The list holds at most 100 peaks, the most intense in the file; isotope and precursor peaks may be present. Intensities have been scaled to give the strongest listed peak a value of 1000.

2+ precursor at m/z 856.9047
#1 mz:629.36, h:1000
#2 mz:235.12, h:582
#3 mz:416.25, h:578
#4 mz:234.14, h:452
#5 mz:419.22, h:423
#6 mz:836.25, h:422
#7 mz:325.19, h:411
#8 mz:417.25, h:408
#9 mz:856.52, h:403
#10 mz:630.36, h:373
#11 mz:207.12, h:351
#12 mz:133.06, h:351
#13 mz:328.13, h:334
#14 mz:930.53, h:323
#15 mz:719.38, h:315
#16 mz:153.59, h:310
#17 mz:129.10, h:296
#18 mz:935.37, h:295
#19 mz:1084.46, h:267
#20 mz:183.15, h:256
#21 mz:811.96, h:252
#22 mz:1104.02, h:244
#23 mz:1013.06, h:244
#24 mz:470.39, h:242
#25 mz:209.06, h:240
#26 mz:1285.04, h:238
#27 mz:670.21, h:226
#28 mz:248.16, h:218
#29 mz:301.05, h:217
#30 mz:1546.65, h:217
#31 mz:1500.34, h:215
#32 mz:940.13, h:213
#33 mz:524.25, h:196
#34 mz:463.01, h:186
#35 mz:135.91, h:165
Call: DC(cam)PHC(cam)LSTIPINASK 90%
Mods: carbamidomethylation on C2 and carbamidomethylation on C5
Calculated monoisotopic mass: 1711.8022 Da
Mass error: -4.3 ppm
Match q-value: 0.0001
Source protein: Large-conductance mechanosensitive channel (mscL, A0A0K2G702)
Position in protein: 120-134
Taxon: Nitrospira moscoviensis
Observed mass: 1711.795 Da
Residues whose order the peaks leave open: D1-C2, P3-C5, S7-I9, P10-I11, N12-A13, S14-K15
Peaks accounted for: [(129.10, "y_1-18"), (234.14, "y_2"), (325.19, "internal-PIN"), (419.22, "y_4"), (629.36, "y_6"), (630.36, "y_6 M+1"), (670.21, "b_5"), (719.38, "y_13^2"), (930.53, "y_9"), (1084.46, "b_9")]

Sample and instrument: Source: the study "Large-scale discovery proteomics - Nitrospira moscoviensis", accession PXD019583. The sample under study is from Nitrospira moscoviensis. The digest was prepared with trypsin. Data acquired on Q Exactive.